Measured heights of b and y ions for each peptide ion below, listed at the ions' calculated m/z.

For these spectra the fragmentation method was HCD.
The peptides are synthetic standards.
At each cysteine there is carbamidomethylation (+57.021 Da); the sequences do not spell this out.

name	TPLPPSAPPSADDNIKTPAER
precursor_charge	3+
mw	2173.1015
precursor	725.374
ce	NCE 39
peak_mz      Abund %      Annotation
--------------------------------------
175.12       31           y1
199.11       36           b2
236.63       2            y4 2+
304.16       3            y2
312.19       17           b3
351.20       3            y6 2+
375.20       3            y3
409.24       6            b4
464.76       2            y8 2+
472.25       64           y4
522.28       4            y9 2+
573.30       55           y5
579.79       2            y10 2+
615.31       4            y11 2+
658.83       7            y12 2+
664.37       9            b7
701.39       57           y6
707.35       31           y13 2+
755.88       100          y14 2+
791.40       4            y15 2+
814.48       10           y7
834.91       2            y16 2+
883.44       4            y17 2+
928.52       25           y8
931.97       6            y18 2+
1043.55      14           y9
1158.57      10           y10
1229.61      6            y11
1316.64      10           y12
1413.70      24           y13
1510.75      14           y14
1581.79      2            y15
1668.82      2            y16

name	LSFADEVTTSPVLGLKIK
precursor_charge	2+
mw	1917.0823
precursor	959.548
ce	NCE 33
peak_mz      Abund %      Annotation
--------------------------------------
147.11       8            y1
201.12       17           b2
260.20       14           y2
348.19       13           b3
388.29       27           y3
419.23       9            b4
501.38       10           y4
534.26       16           b5
558.40       36           y5
663.30       14           b6
671.48       26           y6
692.92       3            y13 2+
750.44       2            y14 2+
762.37       6            b7
770.55       2            y7
785.96       4            y15 2+
859.49       3            y16 2+
863.41       2            b8
867.60       53           y8
903.01       2            y17 2+
954.63       38           y9
1055.68      40           y10
1156.73      100          y11
1255.80      37           y12
1384.84      16           y13
1499.87      23           y14
1570.91      10           y15
1717.97      1            y16

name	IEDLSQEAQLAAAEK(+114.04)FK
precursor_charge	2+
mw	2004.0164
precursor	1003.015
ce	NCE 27
peak_mz      Abund %      Annotation
--------------------------------------
147.11       4            y1
243.13       16           b2
294.18       16           y2
358.16       69           b3
471.24       16           b4
536.32       27           y3
558.28       11           b5
665.36       27           y4
686.34       14           b6
724.38       5            y12 2+
736.40       50           y5
767.90       8            y13 2+
807.44       73           y6
815.38       24           b7
824.44       5            y14 2+
878.47       100          y7
881.95       16           y15 2+
886.42       17           b8
946.47       7            y16 2+
991.56       69           y8
1014.47      23           b9
1119.62      57           y9
1127.56      19           b10
1190.65      86           y10
1198.59      9            b11
1269.63      4            b12
1319.70      59           y11
1447.75      28           y12
1534.79      45           y13

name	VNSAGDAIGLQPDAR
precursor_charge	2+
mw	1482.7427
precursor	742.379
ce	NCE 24
peak_mz      Abund %      Annotation
--------------------------------------
175.12       5            y1
214.12       19           b2
246.16       17           y2
301.15       12           b3
372.19       5            b4
458.24       58           y4
544.24       7            b6
586.29       26           y5
615.27       12           b7
635.82       10           y13 2+
699.38       13           y6
728.36       10           b8
756.40       100          y7
869.48       33           y8
898.46       9            b10
940.52       16           y9
1026.52      11           b11
1055.55      12           y10
1112.57      29           y11
1183.61      18           y12
1270.64      22           y13

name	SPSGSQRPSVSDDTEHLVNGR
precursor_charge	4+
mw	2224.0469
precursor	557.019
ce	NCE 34
peak_mz      Abund %      Annotation
--------------------------------------
175.12       12           y1
185.09       32           b2
232.14       3            y2
272.12       2            b3
346.18       17           y3
348.20       41           y6 2+
412.72       3            y7 2+
445.25       56           y4
463.25       15           y8 2+
520.76       10           y9 2+
535.76       9            b11 2+
558.34       62           y5
578.27       2            y10 2+
621.79       6            y11 2+
632.98       8            y17 3+
651.98       35           y18 3+
671.32       7            y12 2+
680.99       100          y19 3+
684.32       4            b20 3+
695.39       35           y6
713.35       7            y20 3+
763.37       8            y14 2+
824.44       7            y7

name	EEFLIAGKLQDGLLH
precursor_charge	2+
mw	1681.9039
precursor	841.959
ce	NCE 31
peak_mz      Abund %      Annotation
--------------------------------------
156.08       100          y1
259.09       47           b2
269.16       29           y2
382.24       3            y3
406.16       75           b3
439.27       23           y4
490.78       3            y9 2+
519.24       39           b4
526.30       8            y10 2+
554.29       12           y5
582.84       11           y11 2+
632.33       10           b5
639.38       10           y12 2+
682.35       8            y6
703.37       6            b6
712.92       15           y13 2+
760.39       3            b7
777.44       3            y14 2+
795.44       20           y7
923.53       8            y8
980.55       45           y9
1001.57      5            b9
1051.59      68           y10
1129.63      3            b10
1164.67      32           y11
1244.65      5            b11
1277.76      8            y12
1414.76      5            b13
1424.83      3            y13
1527.84      6            b14

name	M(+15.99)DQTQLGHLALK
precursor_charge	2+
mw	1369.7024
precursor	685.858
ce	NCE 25
peak_mz      Abund %      Annotation
--------------------------------------
147.11       29           y1
260.20       48           y2
263.07       28           b2
331.23       21           y3
391.13       26           b3
444.32       18           y4
492.18       16           b4
554.83       23           y10 2+
638.40       100          y6
751.48       48           y7
879.54       15           y8
980.59       85           y9
1040.48      22           b9
1108.65      14           y10
1111.52      19           b10
1224.60      19           b11

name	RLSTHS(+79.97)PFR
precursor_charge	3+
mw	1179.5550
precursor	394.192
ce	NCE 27
peak_mz      Abund %      Annotation
--------------------------------------
175.12       23           y1
210.12       4            y3 2+
270.19       4            b2
298.17       27           b5 2+
322.19       7            y2
357.22       8            b3
362.15       10           y5 2+
381.67       19           b6 2+
412.68       2            y6 2+
419.24       100          y3
458.27       53           b4
503.73       1            b8 2+
586.24       9            y4
595.33       5            b5

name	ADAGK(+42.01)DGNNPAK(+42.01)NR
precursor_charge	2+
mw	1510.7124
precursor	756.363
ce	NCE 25
peak_mz      Abund %      Annotation
--------------------------------------
175.12       12           y1
187.07       3            b2
258.11       3            b3
289.16       43           y2
315.13       3            b4
459.27       25           y3
485.24       33           b5
530.30       6            y4
599.30       13           y10 2+
600.26       22           b6
627.36       100          y5
627.81       21           y11 2+
657.28       4            b7
663.33       39           y12 2+
720.84       3            y13 2+
741.40       28           y6
771.33       11           b8
855.44       10           y7
885.37       29           b9
912.46       41           y8
1027.49      79           y9
1053.46      6            b11
1197.60      5            y10
1223.57      11           b12
1254.62      4            y11
1337.61      4            b13

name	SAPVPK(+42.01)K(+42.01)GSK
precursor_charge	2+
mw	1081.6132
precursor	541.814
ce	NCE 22
peak_mz      Abund %      Annotation
--------------------------------------
159.08       3            b2
256.13       4            b3
355.20       6            b4
364.72       4            y6 2+
462.78       100          y8 2+
498.30       1            y9 2+
728.43       22           y6
827.50       1            y7
924.55       5            y8

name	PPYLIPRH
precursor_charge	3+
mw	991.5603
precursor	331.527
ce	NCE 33
peak_mz      Abund %      Annotation
--------------------------------------
156.08       3            y1
195.11       6            b2
261.66       4            y4 2+
312.18       2            y2
318.20       1            y5 2+
358.18       8            b3
409.23       12           y3
448.26       3            y7 2+
471.26       5            b4
522.31       100          y4
584.34       1            b5
635.40       52           y5
798.46       65           y6

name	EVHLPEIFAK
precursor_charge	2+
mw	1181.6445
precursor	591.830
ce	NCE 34
peak_mz      Abund %      Annotation
--------------------------------------
147.11       18           y1
218.15       19           y2
229.12       1            b2
365.22       22           y3
366.18       68           b3
477.77       28           y8 2+
478.30       15           y4
479.26       19           b4
527.31       2            y9 2+
576.31       3            b5
607.34       3            y5
704.40       100          y6
817.48       28           y7
818.44       11           b7
954.54       8            y8
965.51       3            b8
1036.55      1            b9

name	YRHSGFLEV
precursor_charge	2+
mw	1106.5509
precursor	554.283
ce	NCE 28
peak_mz      Abund %      Annotation
--------------------------------------
118.09       9            y1
247.13       10           y2
301.15       5            b5 2+
320.17       6            b2
360.21       3            y3
374.68       42           b6 2+
431.22       53           b7 2+
457.23       5            b3
495.74       100          b8 2+
544.26       5            b4
601.28       11           b5
748.35       66           b6
788.39       3            y7
861.44       61           b7
990.48       24           b8